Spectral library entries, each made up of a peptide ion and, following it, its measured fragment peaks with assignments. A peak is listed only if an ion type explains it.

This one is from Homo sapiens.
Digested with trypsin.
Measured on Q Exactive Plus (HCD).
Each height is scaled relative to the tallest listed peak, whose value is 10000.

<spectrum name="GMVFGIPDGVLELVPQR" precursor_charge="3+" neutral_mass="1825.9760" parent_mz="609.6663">
<mz>102.055 120.081 161.074 175.119 189.069 200.619 270.108 288.138 304.165 369.176 400.229 499.298 612.385 741.422 854.510 1222.678</mz>
<intensity>850 7739 1418 4573 3564 888 960 941 920 1272 10000 3884 4114 5586 6216 1603</intensity>
<assignment>"Imm-E" "Imm-F" "a2" "y1" "b2" "y3^2+" "internal PDG" "b3" "internal VFG" "internal PDGV" "y3" "y4" "y5" "y6" "y7" "y11"</assignment>
</spectrum>
ID confidence: confident, 99%